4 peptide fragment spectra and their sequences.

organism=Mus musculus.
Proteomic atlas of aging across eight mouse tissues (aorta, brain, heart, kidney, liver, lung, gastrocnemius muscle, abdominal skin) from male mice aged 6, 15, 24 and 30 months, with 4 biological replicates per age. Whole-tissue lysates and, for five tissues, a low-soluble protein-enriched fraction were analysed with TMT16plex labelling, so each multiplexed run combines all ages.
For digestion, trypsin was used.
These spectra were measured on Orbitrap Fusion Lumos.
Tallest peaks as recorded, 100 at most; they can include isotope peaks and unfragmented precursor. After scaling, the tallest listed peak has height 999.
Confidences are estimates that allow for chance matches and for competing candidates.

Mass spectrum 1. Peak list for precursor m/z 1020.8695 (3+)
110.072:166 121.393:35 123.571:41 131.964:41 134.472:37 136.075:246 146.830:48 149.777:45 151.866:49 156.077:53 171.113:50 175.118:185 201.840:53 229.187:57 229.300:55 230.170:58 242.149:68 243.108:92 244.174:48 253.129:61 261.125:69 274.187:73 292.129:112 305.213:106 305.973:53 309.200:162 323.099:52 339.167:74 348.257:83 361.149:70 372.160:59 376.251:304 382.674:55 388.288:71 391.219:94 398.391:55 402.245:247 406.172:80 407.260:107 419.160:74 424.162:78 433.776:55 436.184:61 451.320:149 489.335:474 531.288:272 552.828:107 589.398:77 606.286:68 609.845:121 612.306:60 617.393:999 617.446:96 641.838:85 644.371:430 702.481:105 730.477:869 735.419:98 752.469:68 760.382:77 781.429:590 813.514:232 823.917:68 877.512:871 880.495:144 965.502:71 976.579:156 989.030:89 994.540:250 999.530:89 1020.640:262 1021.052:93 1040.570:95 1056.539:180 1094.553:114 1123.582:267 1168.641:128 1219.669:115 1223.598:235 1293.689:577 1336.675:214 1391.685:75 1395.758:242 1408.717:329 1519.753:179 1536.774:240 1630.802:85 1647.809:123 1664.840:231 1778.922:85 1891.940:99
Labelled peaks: b3 = 617.393; b5 = 877.512; b4 = 730.477; y6 = 781.429; y11 = 1293.689; b2 = 489.335; y5 = 644.371; y12 = 1408.717; b1 = 376.251; y4 = 531.288; y9 = 1123.582; y8 = 994.540; y3 = 402.245; immonium Y = 136.075; b9 = 1395.758; y13 = 1536.774; b5-CH4SO = 813.514; y14 = 1664.840; y1 = 175.118; y13-NH3 = 1519.753; immonium H = 110.072; b6-CH4SO = 976.579; y7 = 880.495; b7 = 1168.641; y14-NH3 = 1647.809; int YQ = 292.129; intact tag = 305.213; a4 = 702.481; b6 = 1040.570; y6^2+ = 391.219; int QN = 243.108; a1 = 348.257; int YQN = 406.172; a3 = 589.398; y13-NH3^2+ = 760.382; y12-NH3 = 1391.685; y2 = 274.187; int IM[+15.9949] = 261.125; int IQ = 242.149; y14-H2O^2+ = 823.917; int GL = 171.113
Ranked matches:
1) [+304.2071]-AIQIM[+15.9949]YQNLQQDGLENVHLEQVR as its M+1 isotope, probability 0.99
Modifications: a TMTpro tag on the N-terminus and oxidation on M5; Species: Mus musculus; Precursor neutral mass: 3059.587 Da (M+1 peak)

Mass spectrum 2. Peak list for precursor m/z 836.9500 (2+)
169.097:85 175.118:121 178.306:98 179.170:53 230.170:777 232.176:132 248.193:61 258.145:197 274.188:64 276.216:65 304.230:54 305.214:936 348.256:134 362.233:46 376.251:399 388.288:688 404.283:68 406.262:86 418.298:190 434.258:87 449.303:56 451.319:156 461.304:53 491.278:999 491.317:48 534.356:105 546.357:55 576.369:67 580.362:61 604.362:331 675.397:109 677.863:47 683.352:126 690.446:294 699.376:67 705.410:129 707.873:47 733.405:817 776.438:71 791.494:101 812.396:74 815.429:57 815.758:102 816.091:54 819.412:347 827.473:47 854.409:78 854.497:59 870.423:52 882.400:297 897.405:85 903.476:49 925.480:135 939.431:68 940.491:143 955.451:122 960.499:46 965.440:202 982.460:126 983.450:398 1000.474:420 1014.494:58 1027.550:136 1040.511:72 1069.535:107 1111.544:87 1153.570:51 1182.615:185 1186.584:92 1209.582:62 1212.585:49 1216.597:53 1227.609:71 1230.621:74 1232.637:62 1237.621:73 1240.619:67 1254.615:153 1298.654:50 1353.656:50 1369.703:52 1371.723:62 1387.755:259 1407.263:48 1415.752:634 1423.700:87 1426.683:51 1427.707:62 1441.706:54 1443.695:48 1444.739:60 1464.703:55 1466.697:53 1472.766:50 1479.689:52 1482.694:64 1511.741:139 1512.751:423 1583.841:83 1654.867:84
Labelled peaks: b2 = 491.278; intact tag = 305.214; b4 = 733.405; b7 = 1415.752; b1 = 376.251; b6 = 983.450; b3 = 604.362; b5 = 882.400; y4 = 690.446; a7 = 1387.755; b6-H2O = 965.440; y3 = 258.145; y8 = 1182.615; y6 = 940.491; a1 = 348.256; a4 = 705.410; int C[+45.9877]TK[+304.2071] = 683.352; a6 = 955.451; y7 = 1069.535; y5 = 791.494; b9 = 1583.841; a5 = 854.409; int EC[+45.9877]TK[+304.2071] = 812.396; b7-H2O^2+ = 699.376; a3 = 576.369
Ranked matches:
1) [+304.2071]-ADLEC[+45.9877]TK[+304.2071]PAA, probability 0.90
Species: Mus musculus; Precursor neutral mass: 1671.885 Da

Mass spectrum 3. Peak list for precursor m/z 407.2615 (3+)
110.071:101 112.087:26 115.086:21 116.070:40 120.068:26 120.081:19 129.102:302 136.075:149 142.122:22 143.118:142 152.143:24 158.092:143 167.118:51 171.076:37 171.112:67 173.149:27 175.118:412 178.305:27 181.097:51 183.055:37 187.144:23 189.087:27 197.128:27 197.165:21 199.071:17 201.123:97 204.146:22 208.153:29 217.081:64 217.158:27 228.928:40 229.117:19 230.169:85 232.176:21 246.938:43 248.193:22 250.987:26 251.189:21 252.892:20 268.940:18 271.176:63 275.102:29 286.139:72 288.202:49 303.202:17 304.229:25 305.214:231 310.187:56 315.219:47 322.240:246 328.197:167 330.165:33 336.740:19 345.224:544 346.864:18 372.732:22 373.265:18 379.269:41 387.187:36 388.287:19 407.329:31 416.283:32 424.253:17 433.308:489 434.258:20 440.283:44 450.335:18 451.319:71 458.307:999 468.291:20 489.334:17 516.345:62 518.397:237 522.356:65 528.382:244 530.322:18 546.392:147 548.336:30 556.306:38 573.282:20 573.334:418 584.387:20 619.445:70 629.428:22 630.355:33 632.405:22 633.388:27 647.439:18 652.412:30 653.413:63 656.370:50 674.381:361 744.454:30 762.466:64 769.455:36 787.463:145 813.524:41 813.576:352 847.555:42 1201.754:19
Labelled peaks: y4 = 458.307; y3 = 345.224; b1 = 433.308; y5 = 573.334; y1 = 175.118; y6 = 674.381; b2-H2O = 528.382; a2 = 518.397; intact tag = 305.214; y3-NH3 = 328.197; b2 = 546.392; y7 = 787.463; y1-NH3 = 158.092; int IG-CO = 143.118; int DI-CO = 201.123; int DIG = 286.139; a3 = 619.445; int IG = 171.112; int TD = 217.081; b4 = 762.466; y2-NH3 = 271.176; y6-H2O = 656.370; y2 = 288.202; b3-H2O^2+ = 315.219; y5-NH3 = 556.306; y7-H2O = 769.455; int TDIG = 387.187; int LTD = 330.165; b4-H2O = 744.454; b1^2+ = 217.158; int TD-CO = 189.087; immonium R-NH3 = 112.087; b4-H2O^2+ = 372.732; b3-H2O = 629.428; int DI = 229.117; b3 = 647.439; int TD-H2O = 199.071
Ranked matches:
1) [+304.2071]-KLTDIGIR, probability 0.95
Modifications: a TMTpro tag on the N-terminus; Species: Mus musculus; Precursor neutral mass: 1218.763 Da

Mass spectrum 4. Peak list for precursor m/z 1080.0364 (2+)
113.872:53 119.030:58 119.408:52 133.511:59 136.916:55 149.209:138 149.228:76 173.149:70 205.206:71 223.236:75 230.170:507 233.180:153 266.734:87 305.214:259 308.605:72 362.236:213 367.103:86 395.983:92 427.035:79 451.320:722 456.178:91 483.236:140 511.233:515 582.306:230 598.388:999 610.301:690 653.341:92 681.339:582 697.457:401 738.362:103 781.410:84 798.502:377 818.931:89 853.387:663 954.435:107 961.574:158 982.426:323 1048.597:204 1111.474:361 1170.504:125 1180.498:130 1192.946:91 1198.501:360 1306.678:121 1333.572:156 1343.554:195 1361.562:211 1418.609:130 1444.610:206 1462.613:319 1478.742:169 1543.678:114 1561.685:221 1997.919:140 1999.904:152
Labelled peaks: y2 = 598.388; y1 = 451.320; b3 = 610.301; b6 = 853.387; b4 = 681.339; b2 = 511.233; y3 = 697.457; y4 = 798.502; b8 = 1111.474; b9 = 1198.501; b7 = 982.426; b11 = 1462.613; intact tag = 305.214; a3 = 582.306; b12 = 1561.685; b1 = 362.236; b10 = 1361.562; b11-H2O = 1444.610; y6 = 1048.597; b10-H2O = 1343.554; y10 = 1478.742; y5 = 961.574; a10 = 1333.572; a2 = 483.236; b9-H2O = 1180.498; a9 = 1170.504; y8 = 1306.678; b12-H2O = 1543.678; a7 = 954.435; b5 = 738.362; a4 = 653.341
Ranked matches:
1) [+304.2071]-GC[+45.9877]VAGDEESYTVFK[+304.2071], probability 0.90
Species: Mus musculus; Precursor neutral mass: 2158.058 Da